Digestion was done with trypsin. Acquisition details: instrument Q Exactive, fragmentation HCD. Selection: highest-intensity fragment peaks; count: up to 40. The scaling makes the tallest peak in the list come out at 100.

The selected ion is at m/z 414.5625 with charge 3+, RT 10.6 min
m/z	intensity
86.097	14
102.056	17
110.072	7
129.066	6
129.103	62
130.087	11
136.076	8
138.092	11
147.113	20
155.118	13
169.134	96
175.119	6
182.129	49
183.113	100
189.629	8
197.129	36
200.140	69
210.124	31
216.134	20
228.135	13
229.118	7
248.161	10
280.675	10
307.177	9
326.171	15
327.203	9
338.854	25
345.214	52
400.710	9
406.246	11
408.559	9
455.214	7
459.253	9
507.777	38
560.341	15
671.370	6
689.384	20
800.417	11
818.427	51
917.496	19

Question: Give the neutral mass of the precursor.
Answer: 1240.666 Da, i.e. (m/z − 1.00728) × 3.

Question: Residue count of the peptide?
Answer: 11 amino acid residues.

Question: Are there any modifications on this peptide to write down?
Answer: No modifications to list.

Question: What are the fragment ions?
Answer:
| m/z | ion |
|---|---|
| 147.11 | y1 |
| 248.16 | y2 |
| 345.21 | y3 |
| 560.34 | y5 |
| 280.68 | y5^2 |
| 689.38 | y6 |
| 818.43 | y7 |
| 917.50 | y8 |
| 459.25 | y8^2 |
| 507.78 | y9^2 |
| 338.85 | y9^3 |
| 228.14 | b2 |
| 129.10 | y1-18 |
| 130.09 | y1-17 |
| 327.20 | y3-18 |
| 671.37 | y6-18 |
| 800.42 | y7-18 |
| 400.71 | y7-18^2 |
| 210.12 | b2-18 |
| 307.18 | b3-18 |
| 406.25 | b4-18 |
| 200.14 | a2 |
| 408.56 | prec-18^3 |
| 169.13 | int. VP-28 |
| 197.13 | int. VP |
| 216.13 | int. SK |
| 229.12 | int. VE |
| 326.17 | int. PVE |
| 455.21 | int. PVEE |
| 102.06 | Imm-E |

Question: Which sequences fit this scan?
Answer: QVPVEESKPTK (99%)